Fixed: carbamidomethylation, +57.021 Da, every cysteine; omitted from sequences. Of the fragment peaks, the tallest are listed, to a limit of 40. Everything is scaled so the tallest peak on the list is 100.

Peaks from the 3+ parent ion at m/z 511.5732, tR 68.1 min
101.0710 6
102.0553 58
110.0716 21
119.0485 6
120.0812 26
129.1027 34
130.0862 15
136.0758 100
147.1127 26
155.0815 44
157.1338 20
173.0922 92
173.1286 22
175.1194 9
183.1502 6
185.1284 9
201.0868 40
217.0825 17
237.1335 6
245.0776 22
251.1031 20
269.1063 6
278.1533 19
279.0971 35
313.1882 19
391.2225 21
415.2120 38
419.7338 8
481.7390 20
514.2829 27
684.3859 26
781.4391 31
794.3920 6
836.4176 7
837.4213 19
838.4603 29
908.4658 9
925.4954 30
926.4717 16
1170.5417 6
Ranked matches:
  AEYDESGPGIVHMK	almost certain
Molecular formula: C66H101N17O23S; Share of listed intensity explained: 80%; Bond coverage: 9 of 13; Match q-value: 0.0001; Neutral mass: 1531.698 Da
Matched peaks: [(102.06, "immonium E"), (110.07, "immonium H"), (129.10, "y1-H2O"), (130.09, "y1-NH3"), (136.08, "immonium Y"), (147.11, "y1"), (155.08, "GP internal"), (173.09, "a2"), (201.09, "b2"), (217.08, "ES internal"), (237.13, "VH internal"), (245.08, "DE internal"), (251.10, "YD-CO internal"), (269.11, "HM internal"), (278.15, "y2"), (279.10, "YD internal"), (391.22, "y7^2+"), (415.21, "y3"), (419.73, "y8^2+"), (514.28, "y4"), (684.39, "y6"), (781.44, "y7"), (838.46, "y8"), (908.47, "y9-NH3"), (925.50, "y9")]

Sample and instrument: For digestion, trypsin was used. The mass spectrometer was Q Exactive.